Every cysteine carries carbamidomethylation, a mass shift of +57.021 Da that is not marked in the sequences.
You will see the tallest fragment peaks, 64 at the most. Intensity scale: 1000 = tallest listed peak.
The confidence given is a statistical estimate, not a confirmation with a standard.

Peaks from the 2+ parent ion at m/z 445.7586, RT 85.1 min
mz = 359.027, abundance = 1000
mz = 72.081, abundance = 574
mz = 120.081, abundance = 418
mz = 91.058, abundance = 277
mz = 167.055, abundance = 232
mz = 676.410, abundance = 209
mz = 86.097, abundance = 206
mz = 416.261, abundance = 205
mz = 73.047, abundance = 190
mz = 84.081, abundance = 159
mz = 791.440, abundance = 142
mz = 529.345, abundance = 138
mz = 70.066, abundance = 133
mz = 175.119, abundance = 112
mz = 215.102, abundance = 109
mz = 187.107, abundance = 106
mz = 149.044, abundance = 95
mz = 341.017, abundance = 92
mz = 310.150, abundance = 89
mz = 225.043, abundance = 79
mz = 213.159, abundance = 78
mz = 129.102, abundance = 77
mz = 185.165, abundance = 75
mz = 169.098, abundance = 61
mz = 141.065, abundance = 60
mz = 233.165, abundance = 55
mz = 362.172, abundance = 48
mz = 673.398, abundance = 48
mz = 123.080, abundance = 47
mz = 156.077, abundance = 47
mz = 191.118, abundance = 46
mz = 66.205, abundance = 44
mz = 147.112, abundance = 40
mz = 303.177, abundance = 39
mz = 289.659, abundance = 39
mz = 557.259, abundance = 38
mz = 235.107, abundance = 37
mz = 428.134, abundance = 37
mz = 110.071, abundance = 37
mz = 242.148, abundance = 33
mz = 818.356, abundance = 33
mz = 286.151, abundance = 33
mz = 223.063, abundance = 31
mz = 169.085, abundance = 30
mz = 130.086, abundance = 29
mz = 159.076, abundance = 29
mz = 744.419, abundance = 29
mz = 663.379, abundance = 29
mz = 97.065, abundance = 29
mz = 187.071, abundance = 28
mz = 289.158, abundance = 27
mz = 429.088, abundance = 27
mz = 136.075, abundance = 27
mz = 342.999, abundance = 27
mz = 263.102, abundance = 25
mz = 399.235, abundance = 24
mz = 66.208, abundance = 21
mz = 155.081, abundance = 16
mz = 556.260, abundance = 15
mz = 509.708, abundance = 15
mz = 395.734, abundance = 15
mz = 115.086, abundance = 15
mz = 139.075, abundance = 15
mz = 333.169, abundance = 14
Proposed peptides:
* VDFILQR, confident, 99%
Modifications: none
Calculated mass: 889.5022 Da
Mass error: +0.6 ppm
Precursor neutral mass: 889.503 Da
Residues whose order the peaks leave open: none
What each peak is: {"y1": 175.119, "y2": 303.177, "y3": 416.261, "y4": 529.345, "y5": 676.410, "y6": 791.440, "b2": 215.102, "b3": 362.172, "y2-17": 286.151, "y3-17": 399.235, "a2": 187.107, "V immonium": 72.081, "L/I immonium": 86.097, "F immonium": 120.081}

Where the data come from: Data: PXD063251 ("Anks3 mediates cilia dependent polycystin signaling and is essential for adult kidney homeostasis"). The material is from Mus musculus. Experimental condition: strain: Pkd1 flox/flox; Pax8rtTA; TetOCre; material: primary kidney cell culture; extract: anti-Anks3 immunoprecipitate, 75 kDa gel band. Proteins were subjected to digestion with trypsin. The experiment used Q Exactive Plus as its mass spectrometer.